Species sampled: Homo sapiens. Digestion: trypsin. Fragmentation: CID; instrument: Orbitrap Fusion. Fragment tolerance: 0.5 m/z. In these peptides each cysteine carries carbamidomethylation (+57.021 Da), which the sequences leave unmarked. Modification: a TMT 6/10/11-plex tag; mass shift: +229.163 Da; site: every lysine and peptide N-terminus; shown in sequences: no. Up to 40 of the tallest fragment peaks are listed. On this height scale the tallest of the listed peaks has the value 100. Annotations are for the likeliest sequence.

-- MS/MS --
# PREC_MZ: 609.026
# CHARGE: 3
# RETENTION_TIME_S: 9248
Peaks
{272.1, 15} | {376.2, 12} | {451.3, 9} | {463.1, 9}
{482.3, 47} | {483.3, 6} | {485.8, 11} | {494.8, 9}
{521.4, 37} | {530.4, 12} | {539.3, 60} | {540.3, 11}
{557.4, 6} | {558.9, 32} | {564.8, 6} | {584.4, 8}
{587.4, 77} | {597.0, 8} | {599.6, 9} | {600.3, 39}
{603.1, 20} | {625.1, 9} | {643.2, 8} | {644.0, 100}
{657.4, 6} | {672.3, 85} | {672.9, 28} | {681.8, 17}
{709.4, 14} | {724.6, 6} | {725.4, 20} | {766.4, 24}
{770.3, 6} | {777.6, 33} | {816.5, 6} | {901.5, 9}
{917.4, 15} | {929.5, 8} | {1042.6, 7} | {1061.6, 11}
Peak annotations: 272.1 -> y2; 482.3 -> y4; 539.3 -> y5; 709.4 -> y7; 766.4 -> y8; 463.1 -> y10++; 901.5 -> b7; 451.3 -> b7++; 494.8 -> b8++; 530.4 -> b9++; 558.9 -> b10++; 587.4 -> b11++; 644.0 -> b12++; 672.3 -> b13++; 777.6 -> b15++; 770.3 -> b6-H2O; 485.8 -> b8-H2O++; 521.4 -> b9-H2O++ or y5-H2O; 603.1 -> precursor-H2O+++; 483.3 -> y4 isotope; 540.3 -> y5 isotope
Top hit: LAMATALSAGGLGPLPR
Confidence: fairly high
Mods: only the fixed ones; Calculated monoisotopic mass: 1824.0494 Da; Explained intensity: 73%; Bond coverage: 8 of 16; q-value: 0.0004; Protein: Transforming growth factor beta activator LRRC32 (LRRC32, Q14392); Species: Homo sapiens; Observed mass: 1824.056 Da; Stretches of unproven order: L1-L7, P14-L15, P16-R17